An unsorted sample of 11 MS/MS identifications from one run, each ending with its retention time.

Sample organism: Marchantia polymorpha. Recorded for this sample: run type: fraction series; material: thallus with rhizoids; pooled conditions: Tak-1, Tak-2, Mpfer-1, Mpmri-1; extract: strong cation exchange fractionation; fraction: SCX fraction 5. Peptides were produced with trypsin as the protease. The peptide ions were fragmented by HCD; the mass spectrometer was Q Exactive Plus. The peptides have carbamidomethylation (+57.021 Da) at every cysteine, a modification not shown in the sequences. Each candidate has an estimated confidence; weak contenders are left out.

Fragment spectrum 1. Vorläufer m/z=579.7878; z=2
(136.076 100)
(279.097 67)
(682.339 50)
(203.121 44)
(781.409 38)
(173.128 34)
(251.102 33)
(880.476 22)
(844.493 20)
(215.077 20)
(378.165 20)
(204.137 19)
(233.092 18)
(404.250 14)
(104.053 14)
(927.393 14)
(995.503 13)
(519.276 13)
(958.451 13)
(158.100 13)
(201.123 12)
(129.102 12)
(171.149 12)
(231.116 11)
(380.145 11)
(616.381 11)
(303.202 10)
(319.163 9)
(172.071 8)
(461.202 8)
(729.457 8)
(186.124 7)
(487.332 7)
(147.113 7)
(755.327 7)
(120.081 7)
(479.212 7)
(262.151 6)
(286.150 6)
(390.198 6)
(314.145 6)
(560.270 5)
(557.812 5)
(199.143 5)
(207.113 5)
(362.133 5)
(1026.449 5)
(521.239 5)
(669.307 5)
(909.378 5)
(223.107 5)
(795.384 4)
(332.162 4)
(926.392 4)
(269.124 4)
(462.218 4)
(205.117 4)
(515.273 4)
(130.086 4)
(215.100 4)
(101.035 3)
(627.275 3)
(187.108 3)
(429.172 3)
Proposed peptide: YDVVYDTVGK
Assignment confidence: 99%
Fragment ions:
147.113,y1+
204.137,y2+
303.202,y3+
404.250,y4+
519.276,y5+
682.339,y6+
781.409,y7+
880.476,y8+
995.503,y9+
279.097,b2+
378.165,b3+
755.327,b6+
129.102,y1-H2O+
130.086,y1-NH3+
186.124,y2-H2O+
187.108,y2-NH3+
251.102,a2+
171.149,internal-VV-CO
173.128,internal-TV-CO
199.143,internal-VV
201.123,internal-TV
362.133,internal-YDT-H2O
380.145,internal-YDT
479.212,internal-VYDT
136.076,immonium Y
Probably co-isolated: MVEEFMADGK, charge 2, m/z 578.75; its peaks: b2+ 231.116, y3+ 319.163, y4+ 390.198, y5+ 521.239, y8+ 926.392
Elution time: 54.8 minutes

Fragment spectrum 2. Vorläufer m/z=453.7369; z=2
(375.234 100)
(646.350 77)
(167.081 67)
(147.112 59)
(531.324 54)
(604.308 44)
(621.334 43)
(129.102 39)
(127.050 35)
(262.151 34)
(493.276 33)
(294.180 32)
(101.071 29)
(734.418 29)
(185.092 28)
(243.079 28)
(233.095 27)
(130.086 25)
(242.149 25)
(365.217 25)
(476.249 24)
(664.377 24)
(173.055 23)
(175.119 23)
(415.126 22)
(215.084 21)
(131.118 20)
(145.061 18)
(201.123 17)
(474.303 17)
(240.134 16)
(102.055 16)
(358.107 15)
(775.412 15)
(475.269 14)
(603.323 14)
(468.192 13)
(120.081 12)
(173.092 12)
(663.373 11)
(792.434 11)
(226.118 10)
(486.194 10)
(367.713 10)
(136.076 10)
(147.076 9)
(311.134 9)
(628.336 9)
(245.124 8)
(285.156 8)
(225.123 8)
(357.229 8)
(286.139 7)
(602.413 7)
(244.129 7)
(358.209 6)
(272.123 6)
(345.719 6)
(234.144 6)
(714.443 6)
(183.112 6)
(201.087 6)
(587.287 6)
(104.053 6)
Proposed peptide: GDLQQAFK
Assignment confidence: 99%
Fragment ions:
147.112,y1+
294.180,y2+
365.217,y3+
493.276,y4+
621.334,y5+
734.418,y6+
367.713,y6++
173.055,b2+
286.139,b3+
129.102,y1-H2O+
130.086,y1-NH3+
475.269,y4-H2O+
476.249,y4-NH3+
604.308,y5-NH3+
145.061,a2+
101.071,immonium Q
120.081,immonium F
Elution time: 38.4 minutes

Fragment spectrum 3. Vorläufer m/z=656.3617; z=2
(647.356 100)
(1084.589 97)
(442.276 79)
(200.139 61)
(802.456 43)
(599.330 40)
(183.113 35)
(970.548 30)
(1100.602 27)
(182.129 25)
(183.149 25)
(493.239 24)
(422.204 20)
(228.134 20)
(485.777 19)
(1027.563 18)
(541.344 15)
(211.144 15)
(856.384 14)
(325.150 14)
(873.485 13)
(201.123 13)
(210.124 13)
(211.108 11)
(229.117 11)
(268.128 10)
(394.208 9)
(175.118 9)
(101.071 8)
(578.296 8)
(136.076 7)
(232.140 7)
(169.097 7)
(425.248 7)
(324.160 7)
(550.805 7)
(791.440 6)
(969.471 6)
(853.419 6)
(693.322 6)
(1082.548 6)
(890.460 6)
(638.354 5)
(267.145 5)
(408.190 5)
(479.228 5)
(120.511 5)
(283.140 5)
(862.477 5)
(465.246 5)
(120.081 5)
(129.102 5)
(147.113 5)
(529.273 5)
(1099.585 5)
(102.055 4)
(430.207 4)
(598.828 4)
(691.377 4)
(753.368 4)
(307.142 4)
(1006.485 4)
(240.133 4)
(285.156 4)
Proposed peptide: QVGGPAFNVPLGR
Assignment confidence: 99%
Fragment ions:
175.118,y1+
232.140,y2+
442.276,y4+
541.344,y5+
802.456,y7+
873.485,y8+
970.548,y9+
485.777,y9++
1027.563,y10+
1084.589,y11+
228.134,b2+
285.156,b3+
425.248,y4-NH3+
638.354,y6-NH3+
210.124,b2-H2O+
211.108,b2-NH3+
267.145,b3-H2O+
268.128,b3-NH3+
325.150,b4-NH3+
422.204,b5-NH3+
493.239,b6-NH3+
753.368,b8-H2O+
853.419,b9-NH3+
101.071,a1+
200.139,a2+
647.356,p-H2O++
169.097,internal-PA
183.149,internal-PL-CO
211.144,internal-PL
283.140,internal-GGPA
430.207,internal-PAFN
529.273,internal-PAFNV
120.081,immonium F
Elution time: 74.6 minutes

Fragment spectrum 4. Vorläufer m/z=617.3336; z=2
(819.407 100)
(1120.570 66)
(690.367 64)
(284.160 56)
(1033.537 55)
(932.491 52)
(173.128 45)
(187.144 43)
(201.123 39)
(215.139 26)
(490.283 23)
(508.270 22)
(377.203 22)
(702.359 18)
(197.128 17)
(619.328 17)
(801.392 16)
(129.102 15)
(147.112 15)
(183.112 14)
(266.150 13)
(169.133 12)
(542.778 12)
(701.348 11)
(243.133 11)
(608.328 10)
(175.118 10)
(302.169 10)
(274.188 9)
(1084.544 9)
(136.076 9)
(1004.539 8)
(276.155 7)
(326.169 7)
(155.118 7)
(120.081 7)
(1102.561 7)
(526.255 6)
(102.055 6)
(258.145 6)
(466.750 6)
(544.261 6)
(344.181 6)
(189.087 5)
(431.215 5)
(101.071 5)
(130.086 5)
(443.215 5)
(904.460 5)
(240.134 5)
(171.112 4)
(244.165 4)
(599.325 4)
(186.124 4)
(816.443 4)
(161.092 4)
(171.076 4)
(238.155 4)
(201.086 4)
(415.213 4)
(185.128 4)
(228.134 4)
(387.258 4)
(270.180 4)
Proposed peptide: ISTLEAELTEK
Assignment confidence: 99%
Fragment ions:
147.112,y1+
276.155,y2+
377.203,y3+
490.283,y4+
619.328,y5+
690.367,y6+
819.407,y7+
932.491,y8+
466.750,y8++
1033.537,y9+
1120.570,y10+
201.123,b2+
302.169,b3+
129.102,y1-H2O+
130.086,y1-NH3+
258.145,y2-H2O+
801.392,y7-H2O+
508.270,y9-H2O++
1102.561,y10-H2O+
183.112,b2-H2O+
284.160,b3-H2O+
173.128,a2+
608.328,p-H2O++
161.092,internal-ST-CO
171.076,internal-ST-H2O
187.144,internal-TL-CO
189.087,internal-ST
197.128,internal-TL-H2O
201.086,internal-EA
215.139,internal-TL
243.133,internal-LE
326.169,internal-TLE-H2O
344.181,internal-TLE
431.215,internal-STLE
443.215,internal-LEAE
102.055,immonium E
Elution time: 64.4 minutes

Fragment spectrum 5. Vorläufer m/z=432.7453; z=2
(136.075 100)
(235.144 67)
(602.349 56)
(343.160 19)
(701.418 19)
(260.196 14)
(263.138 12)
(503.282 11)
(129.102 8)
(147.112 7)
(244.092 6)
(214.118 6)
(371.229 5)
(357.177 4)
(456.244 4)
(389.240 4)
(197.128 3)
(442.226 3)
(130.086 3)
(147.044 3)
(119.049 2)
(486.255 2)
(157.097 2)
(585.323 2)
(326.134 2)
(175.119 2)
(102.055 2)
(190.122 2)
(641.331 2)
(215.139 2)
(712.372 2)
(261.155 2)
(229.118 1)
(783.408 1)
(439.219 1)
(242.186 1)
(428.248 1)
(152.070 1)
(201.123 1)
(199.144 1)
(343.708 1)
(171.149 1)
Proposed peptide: YVVNELK
Assignment confidence: 99%
Fragment ions:
147.112,y1+
260.196,y2+
389.240,y3+
503.282,y4+
602.349,y5+
701.418,y6+
263.138,b2+
129.102,y1-H2O+
130.086,y1-NH3+
242.186,y2-H2O+
371.229,y3-H2O+
486.255,y4-NH3+
585.323,y5-NH3+
235.144,a2+
171.149,internal-VV-CO
199.144,internal-VV
214.118,internal-VN
244.092,internal-NE
343.160,internal-VNE
357.177,internal-NEL
442.226,internal-VVNE
456.244,internal-VNEL
102.055,immonium E
136.075,immonium Y
Elution time: 40.3 minutes

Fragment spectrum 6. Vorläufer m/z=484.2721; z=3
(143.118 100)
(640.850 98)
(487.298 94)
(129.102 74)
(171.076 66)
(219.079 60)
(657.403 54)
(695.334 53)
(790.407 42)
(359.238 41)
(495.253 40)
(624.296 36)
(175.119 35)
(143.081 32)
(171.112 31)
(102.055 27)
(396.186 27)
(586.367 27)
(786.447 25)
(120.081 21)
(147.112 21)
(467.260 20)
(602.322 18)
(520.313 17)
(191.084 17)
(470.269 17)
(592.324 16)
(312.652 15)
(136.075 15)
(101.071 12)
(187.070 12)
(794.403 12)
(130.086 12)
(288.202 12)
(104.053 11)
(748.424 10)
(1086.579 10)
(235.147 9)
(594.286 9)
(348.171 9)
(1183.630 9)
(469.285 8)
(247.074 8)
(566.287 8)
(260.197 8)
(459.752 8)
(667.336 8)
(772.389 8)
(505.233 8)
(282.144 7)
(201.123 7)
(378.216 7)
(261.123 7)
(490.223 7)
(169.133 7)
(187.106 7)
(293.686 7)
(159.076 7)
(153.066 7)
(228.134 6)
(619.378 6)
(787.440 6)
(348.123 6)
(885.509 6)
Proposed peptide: AVPPSNVEAVQALR
Assignment confidence: 99%
Fragment ions:
175.119,y1+
288.202,y2+
359.238,y3+
487.298,y4+
586.367,y5+
293.686,y5++
657.403,y6+
786.447,y7+
885.509,y8+
1086.579,y10+
1183.630,y11+
592.324,y11++
640.850,y12++
171.112,b2+
566.287,b6+
794.403,b8+
469.285,y4-H2O+
470.269,y4-NH3+
143.118,a2+
228.134,internal-VQ
282.144,internal-PPS
396.186,internal-PPSN
495.253,internal-PPSNV
624.296,internal-PPSNVE
101.071,immonium Q
102.055,immonium E
Elution time: 65.6 minutes

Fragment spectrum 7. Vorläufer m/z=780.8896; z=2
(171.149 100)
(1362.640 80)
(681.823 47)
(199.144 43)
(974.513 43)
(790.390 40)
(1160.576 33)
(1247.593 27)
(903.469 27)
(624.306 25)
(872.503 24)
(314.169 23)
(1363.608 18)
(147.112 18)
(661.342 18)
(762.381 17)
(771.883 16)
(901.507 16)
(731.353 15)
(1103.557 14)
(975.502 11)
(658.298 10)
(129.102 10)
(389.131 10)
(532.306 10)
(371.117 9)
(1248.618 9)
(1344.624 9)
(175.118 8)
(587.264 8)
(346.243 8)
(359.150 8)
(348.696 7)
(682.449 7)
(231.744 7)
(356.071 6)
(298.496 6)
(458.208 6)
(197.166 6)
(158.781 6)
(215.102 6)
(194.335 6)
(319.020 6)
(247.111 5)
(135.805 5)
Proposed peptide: VVDSGEAIEEGEAKK
Assignment confidence: 99%
Fragment ions:
147.112,y1+
346.243,y3+
532.306,y5+
661.342,y6+
790.390,y7+
903.469,y8+
974.513,y9+
1103.557,y10+
1160.576,y11+
1247.593,y12+
624.306,y12++
1362.640,y13+
681.823,y13++
731.353,y14++
199.144,b2+
314.169,b3+
587.264,b6+
658.298,b7+
129.102,y1-H2O+
1344.624,y13-H2O+
171.149,a2+
771.883,p-H2O++
215.102,internal-VD
389.131,internal-DSGE
Elution time: 33.5 minutes

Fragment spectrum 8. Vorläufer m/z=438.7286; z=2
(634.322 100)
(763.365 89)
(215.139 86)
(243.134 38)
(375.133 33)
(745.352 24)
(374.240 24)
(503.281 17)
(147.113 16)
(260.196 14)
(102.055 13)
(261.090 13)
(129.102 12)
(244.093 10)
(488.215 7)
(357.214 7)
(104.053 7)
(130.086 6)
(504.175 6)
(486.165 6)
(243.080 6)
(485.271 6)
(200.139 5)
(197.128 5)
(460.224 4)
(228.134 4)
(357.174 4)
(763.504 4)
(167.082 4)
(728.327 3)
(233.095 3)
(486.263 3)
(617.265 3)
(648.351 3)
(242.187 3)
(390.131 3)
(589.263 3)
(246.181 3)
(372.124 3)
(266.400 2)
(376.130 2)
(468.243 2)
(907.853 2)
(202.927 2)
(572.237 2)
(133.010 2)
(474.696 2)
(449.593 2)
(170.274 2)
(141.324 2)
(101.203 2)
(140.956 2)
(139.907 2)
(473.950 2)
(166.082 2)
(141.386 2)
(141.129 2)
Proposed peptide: IEMENLK
Assignment confidence: 95%
Fragment ions:
147.113,y1+
260.196,y2+
374.240,y3+
503.281,y4+
634.322,y5+
763.365,y6+
243.134,b2+
129.102,y1-H2O+
130.086,y1-NH3+
242.187,y2-H2O+
357.214,y3-NH3+
485.271,y4-H2O+
745.352,y6-H2O+
215.139,a2+
200.139,internal-NL-CO
228.134,internal-NL
233.095,internal-EM-CO
243.080,internal-EM-H2O
244.093,internal-EN
261.090,internal-EM
357.174,internal-ENL
372.124,internal-EME-H2O
375.133,internal-MEN
390.131,internal-EME
488.215,internal-MENL
504.175,internal-EMEN
102.055,immonium E
104.053,immonium M
Elution time: 39.7 minutes

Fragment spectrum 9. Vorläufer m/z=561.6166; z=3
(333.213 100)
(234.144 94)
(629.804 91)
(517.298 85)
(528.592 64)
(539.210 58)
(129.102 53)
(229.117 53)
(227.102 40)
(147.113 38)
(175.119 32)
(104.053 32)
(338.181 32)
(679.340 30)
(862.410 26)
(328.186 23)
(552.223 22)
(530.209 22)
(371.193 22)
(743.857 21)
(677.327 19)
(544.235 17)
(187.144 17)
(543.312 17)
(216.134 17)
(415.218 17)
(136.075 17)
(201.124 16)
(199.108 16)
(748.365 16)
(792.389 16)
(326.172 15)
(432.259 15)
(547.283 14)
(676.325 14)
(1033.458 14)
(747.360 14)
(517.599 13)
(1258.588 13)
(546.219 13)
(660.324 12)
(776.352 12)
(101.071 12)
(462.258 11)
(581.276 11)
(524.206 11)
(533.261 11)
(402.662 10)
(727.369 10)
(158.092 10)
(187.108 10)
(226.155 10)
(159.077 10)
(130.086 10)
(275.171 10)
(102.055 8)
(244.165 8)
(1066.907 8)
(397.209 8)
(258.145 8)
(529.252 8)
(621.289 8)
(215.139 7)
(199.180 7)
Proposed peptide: VPEVPKEQNEEQTR
Assignment confidence: 99%
Fragment ions:
175.119,y1+
533.261,y4+
776.352,y6+
1033.458,y8+
581.276,y9++
1258.588,y10+
629.804,y10++
679.340,y11++
743.857,y12++
792.389,y13++
528.592,y13+++
326.172,b3+
158.092,y1-NH3+
621.289,y10-NH3++
101.071,immonium Q
102.055,immonium E
Elution time: 30.4 minutes

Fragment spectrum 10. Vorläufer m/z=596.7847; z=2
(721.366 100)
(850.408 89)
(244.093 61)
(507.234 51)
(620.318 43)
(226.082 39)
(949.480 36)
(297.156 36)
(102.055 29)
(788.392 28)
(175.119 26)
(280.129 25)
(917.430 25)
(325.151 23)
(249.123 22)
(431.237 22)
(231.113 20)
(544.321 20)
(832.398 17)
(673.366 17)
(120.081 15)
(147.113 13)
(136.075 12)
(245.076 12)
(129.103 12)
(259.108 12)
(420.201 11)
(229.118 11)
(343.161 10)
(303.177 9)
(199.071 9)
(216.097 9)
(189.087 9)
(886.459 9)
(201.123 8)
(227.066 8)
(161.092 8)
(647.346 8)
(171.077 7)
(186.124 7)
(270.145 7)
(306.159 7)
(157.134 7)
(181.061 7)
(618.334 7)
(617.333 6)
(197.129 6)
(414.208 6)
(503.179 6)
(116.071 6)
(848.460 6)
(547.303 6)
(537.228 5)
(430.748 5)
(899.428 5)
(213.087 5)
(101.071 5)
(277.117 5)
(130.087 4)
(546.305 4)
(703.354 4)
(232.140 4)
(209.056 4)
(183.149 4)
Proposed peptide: ENVETLSNMR
Assignment confidence: 99%
Fragment ions:
175.119,y1+
306.159,y2+
420.201,y3+
507.234,y4+
620.318,y5+
721.366,y6+
850.408,y7+
949.480,y8+
244.093,b2+
343.161,b3+
703.354,y6-H2O+
832.398,y7-H2O+
226.082,b2-H2O+
227.066,b2-NH3+
325.151,b3-H2O+
102.055,a1+
216.097,a2+
201.123,internal-LS
229.118,internal-VE
Elution time: 46.6 minutes

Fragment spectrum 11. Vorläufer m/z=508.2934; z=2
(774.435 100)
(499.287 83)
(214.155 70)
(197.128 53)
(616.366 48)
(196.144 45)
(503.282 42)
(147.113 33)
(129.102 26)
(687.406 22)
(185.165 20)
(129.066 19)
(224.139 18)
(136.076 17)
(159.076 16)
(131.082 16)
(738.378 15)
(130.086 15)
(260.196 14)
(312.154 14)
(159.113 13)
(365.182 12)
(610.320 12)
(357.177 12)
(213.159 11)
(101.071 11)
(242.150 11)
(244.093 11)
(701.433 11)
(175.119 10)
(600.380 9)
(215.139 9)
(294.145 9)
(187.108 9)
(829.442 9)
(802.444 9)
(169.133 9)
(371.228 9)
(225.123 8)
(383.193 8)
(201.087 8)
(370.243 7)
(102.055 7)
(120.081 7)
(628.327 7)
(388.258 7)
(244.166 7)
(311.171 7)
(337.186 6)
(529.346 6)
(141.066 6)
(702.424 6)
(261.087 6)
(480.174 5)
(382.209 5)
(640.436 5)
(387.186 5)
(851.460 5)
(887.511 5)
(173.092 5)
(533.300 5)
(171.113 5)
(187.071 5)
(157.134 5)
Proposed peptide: QISALDQLK
Assignment confidence: 99%
Fragment ions:
147.113,y1+
260.196,y2+
388.258,y3+
503.282,y4+
616.366,y5+
687.406,y6+
774.435,y7+
887.511,y8+
242.150,b2+
628.327,b6+
129.102,y1-H2O+
130.086,y1-NH3+
370.243,y3-H2O+
371.228,y3-NH3+
224.139,b2-H2O+
225.123,b2-NH3+
311.171,b3-H2O+
312.154,b3-NH3+
382.209,b4-H2O+
383.193,b4-NH3+
610.320,b6-H2O+
738.378,b7-H2O+
851.460,b8-H2O+
101.071,a1+
214.155,a2+
499.287,p-H2O++
131.082,internal-SA-CO
141.066,internal-SA-H2O
159.076,internal-SA
244.093,internal-DQ
357.177,internal-LDQ
387.186,internal-SALD
Elution time: 55.8 minutes